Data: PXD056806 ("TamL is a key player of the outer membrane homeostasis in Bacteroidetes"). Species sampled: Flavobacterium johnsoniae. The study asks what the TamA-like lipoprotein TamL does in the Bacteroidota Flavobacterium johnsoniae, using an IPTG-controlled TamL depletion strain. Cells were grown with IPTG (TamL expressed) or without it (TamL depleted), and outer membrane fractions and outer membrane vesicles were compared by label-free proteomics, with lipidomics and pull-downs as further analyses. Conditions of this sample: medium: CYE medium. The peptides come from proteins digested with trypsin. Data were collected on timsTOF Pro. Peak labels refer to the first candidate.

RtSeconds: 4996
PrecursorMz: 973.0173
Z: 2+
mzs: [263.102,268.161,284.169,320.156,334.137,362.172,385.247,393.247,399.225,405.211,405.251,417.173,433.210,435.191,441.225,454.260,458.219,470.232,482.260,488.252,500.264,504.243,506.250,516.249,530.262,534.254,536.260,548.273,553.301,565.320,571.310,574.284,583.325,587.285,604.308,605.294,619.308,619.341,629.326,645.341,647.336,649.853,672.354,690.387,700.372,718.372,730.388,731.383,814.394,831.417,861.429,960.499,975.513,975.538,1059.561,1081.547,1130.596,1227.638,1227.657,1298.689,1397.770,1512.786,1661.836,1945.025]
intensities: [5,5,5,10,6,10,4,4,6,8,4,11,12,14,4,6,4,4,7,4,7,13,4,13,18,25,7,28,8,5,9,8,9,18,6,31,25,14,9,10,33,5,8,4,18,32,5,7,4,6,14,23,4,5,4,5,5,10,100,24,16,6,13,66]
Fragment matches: 284.17: y2, 470.23: y4, 583.33: y5, 730.39: y6, 861.43: y7, 960.50: y8, 1059.56: y9, 1130.60: y10, 1227.66: y11, 1298.69: y12, 649.85: y12++, 1397.77: y13, 1512.79: y14, 548.27: b5, 647.34: b6, 718.37: b7, 1661.84: b16, 565.32: y5-H2O, 690.39: y13-H2O++, 268.16: b3-H2O, 530.26: b5-H2O, 629.33: b6-H2O, 700.37: b7-H2O, 619.34: a6, 1945.03: p, 263.10: internal FD, 334.14: internal AFD, 362.17: internal FDV, 433.21: internal AFDV, 645.34: internal PAVVMF
Proposed peptides:
  ITAFDVAPAVVMFLGEHK [0.99]
Modifications: none; Elemental formula: C91H141N21O24S; Mass error: +1.1 ppm; Matched intensity: 62%; Bond coverage: 12 of 17; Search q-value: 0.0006; Peptide ends: one end was not made by the enzyme